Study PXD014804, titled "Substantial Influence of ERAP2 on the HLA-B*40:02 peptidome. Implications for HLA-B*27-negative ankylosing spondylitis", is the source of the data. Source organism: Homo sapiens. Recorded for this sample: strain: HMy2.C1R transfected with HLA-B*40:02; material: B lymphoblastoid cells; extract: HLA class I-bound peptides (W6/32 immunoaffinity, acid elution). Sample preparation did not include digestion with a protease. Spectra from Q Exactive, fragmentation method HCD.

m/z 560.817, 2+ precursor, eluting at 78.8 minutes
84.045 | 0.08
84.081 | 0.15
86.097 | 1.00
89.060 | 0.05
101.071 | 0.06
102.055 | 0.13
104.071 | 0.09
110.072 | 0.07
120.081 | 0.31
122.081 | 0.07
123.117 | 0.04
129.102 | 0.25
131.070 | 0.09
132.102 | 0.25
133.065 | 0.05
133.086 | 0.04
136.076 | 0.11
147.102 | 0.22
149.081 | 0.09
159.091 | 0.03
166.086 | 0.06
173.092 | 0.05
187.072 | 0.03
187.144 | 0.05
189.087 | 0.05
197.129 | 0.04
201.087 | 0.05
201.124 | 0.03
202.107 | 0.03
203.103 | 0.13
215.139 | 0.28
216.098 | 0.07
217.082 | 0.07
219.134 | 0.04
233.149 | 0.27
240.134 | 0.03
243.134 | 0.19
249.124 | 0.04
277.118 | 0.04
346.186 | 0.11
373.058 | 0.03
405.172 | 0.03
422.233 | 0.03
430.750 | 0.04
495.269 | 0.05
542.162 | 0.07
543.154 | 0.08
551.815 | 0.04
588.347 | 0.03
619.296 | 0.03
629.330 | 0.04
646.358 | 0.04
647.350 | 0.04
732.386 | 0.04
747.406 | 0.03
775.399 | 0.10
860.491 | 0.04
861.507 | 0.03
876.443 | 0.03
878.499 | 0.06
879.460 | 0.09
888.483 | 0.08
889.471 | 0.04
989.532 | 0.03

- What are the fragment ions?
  [(132.102, "y(1)"), (233.149, "y(2)"), (878.499, "y(7)"), (243.134, "b(2)"), (775.399, "b(6)"), (888.483, "b(7)"), (989.532, "b(8)"), (495.269, "b(8)²⁺"), (732.386, "y(6)-H2O"), (860.491, "y(7)-H2O"), (430.750, "y(7)-H2O²⁺"), (629.330, "b(5)-H2O"), (215.139, "a(2)"), (747.406, "a(6)"), (551.815, "p-H2O²⁺"), (249.124, "int. FE-CO"), (277.118, "int. FE"), (84.045, "immonium E-H2O"), (84.081, "immonium K-NH3"), (86.097, "immonium L/I"), (101.071, "immonium Q"), (102.055, "immonium E"), (120.081, "immonium F")]

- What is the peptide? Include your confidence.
  LEKFEQLTL
ID confidence: confident, 99%
Also possible: nothing close

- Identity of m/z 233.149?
  m/z 233.149 is due to y(2), that is, the last 2 residues (TL), charge 1+.